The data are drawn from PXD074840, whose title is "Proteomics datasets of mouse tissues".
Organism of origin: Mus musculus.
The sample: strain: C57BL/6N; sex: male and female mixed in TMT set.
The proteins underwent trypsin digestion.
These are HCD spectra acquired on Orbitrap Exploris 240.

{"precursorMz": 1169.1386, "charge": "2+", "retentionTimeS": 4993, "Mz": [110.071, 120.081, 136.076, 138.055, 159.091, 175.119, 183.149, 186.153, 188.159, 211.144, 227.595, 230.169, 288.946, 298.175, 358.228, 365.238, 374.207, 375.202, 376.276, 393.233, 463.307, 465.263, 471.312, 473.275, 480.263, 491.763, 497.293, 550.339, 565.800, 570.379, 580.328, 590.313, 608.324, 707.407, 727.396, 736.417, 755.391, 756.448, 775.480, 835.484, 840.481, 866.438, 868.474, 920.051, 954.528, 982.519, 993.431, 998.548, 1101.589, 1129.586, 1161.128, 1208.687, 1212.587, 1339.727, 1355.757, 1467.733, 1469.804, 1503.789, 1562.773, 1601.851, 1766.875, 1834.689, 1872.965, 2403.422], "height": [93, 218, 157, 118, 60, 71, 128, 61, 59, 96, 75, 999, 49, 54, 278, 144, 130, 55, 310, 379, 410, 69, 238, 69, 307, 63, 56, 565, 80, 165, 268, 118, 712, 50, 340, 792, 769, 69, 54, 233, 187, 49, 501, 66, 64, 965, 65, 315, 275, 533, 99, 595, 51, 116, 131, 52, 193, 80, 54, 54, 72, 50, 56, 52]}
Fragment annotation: imm. F at 120.081; imm. Y at 136.076; imm. W at 159.091; int PI-CO at 183.149; int PI at 211.144; intact tag at 230.169; a1 at 365.238; int PIY at 374.207; int FIN at 375.202; y1 at 376.276; b1 at 393.233; y2 at 463.307; int PIYV at 473.275; b2 at 480.263; y3 at 550.339; a3 at 580.328; b3-H2O at 590.313; b3 at 608.324; a4 at 727.396; y4 at 736.417; b4 at 755.391; y5 at 835.484; a5 at 840.481; b5 at 868.474; a6 at 954.528; b6 at 982.519; y6 at 998.548; a7 at 1101.589; b7 at 1129.586; y8 at 1208.687; b9 at 1339.727; y9 at 1355.757; y10 at 1469.804; b11 at 1601.851
ID: [TMT6plex]-YSQFINFPIYVWSSK[TMT6plex]
How sure: 99%
Competing matches: none in contention
Mods: a TMT 6/10/11-plex tag on the N-terminus and a TMT 6/10/11-plex tag on K15
Chemical formula: C109[13C]8H167N21[15N]2O27
Monoisotopic mass: 2336.2611 Da
Error: +0.7 ppm
Stretches of unproven order: P8-I9